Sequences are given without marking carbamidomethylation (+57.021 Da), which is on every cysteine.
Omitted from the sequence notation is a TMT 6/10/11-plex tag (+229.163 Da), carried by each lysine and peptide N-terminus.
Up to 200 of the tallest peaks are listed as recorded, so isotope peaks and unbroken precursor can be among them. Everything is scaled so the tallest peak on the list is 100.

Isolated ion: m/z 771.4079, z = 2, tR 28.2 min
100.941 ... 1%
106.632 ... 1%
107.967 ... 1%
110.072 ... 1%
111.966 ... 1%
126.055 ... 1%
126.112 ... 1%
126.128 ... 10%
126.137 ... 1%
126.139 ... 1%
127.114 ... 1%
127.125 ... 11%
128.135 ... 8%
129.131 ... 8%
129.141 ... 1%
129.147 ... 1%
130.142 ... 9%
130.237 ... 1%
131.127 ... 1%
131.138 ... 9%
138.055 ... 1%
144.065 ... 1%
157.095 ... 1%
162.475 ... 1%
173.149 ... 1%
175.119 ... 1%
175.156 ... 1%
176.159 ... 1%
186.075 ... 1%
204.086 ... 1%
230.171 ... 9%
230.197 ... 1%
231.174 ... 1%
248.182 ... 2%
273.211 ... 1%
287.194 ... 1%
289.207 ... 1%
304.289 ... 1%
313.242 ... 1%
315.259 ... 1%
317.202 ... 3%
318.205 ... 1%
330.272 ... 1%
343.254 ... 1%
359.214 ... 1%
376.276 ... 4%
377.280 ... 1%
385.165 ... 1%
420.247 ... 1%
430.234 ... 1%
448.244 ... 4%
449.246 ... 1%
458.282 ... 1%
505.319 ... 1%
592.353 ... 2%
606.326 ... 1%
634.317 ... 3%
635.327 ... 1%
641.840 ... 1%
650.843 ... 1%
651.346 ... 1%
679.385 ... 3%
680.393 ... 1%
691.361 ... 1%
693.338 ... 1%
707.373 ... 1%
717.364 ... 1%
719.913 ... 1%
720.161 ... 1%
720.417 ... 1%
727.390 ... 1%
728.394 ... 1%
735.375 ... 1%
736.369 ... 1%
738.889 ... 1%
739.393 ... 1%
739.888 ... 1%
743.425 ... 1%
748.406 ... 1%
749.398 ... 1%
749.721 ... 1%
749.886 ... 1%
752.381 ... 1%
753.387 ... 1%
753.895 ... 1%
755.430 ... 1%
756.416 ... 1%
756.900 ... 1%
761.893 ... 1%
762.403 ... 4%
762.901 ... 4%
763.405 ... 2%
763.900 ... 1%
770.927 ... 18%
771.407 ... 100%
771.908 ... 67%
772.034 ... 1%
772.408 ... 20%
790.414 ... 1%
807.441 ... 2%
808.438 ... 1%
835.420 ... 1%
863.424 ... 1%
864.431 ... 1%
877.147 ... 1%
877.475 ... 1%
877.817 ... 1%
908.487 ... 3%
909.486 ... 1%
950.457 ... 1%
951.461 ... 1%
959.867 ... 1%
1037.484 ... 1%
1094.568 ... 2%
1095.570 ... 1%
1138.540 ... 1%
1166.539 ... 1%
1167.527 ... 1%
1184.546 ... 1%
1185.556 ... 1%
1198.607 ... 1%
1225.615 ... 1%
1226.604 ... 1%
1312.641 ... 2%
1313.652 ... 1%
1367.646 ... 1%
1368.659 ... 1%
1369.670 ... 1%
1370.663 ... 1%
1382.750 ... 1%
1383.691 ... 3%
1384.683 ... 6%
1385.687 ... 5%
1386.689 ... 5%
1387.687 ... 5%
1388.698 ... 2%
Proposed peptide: SMWTQSSEK (confidence 0.99)
Modified residues: only the fixed ones
Elemental formula: C61[13C]8H110N14[15N]2O21S
Error: +3.3 ppm
Intensity explained: 78%
Bond coverage: 8 of 8
Protein match: MICOS complex subunit (Apool, A6IV95)
Residues the ladder does not order: none
Fragment ions: prec++ = 771.407 | prec++ M+1 = 771.908 | prec++ M+2 = 772.408 | reporter = 127.125 | reporter = 126.128 | reporter = 131.138 | reporter = 130.142 | whole tag = 230.171 | reporter = 128.135 | reporter = 129.131 | y1 = 376.276 | prec-H2O++ = 762.403 | b2 = 448.244 | prec-H2O++ M+1 = 762.901 | y6 = 908.487 | b3 = 634.317 | y4 = 679.385 | b1 = 317.202 | y7 = 1094.568 | prec-H2O++ M+2 = 763.405 | y5 = 807.441 | y3 = 592.353 | b4 = 735.375 | b5 = 863.424 | y8 = 1225.615 | y6 M+1 = 909.486 | b8 = 1166.539 | a2 = 420.247 | y7 M+1 = 1095.570 | b6 = 950.457 | a1 = 289.207 | y2 = 505.319 | a3 = 606.326 | b7 = 1037.484 | b5 M+1 = 864.431 | whole tag M+1 = 231.174 | y5-NH3 = 790.414 | y1 M+1 = 377.280 | y5 M+1 = 808.438 | y4 M+1 = 680.393 | b2 M+1 = 449.246 | a8 = 1138.540 | b2-H2O = 430.234 | b6 M+1 = 951.461 | a4 = 707.373 | b4-H2O = 717.364 | b1 M+1 = 318.205 | reporter = 129.141

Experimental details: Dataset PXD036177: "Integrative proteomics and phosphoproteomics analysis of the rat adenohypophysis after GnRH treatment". organism=Rattus norvegicus. Proteolysis: trypsin. Instrument: Q Exactive HF (fragmentation by HCD).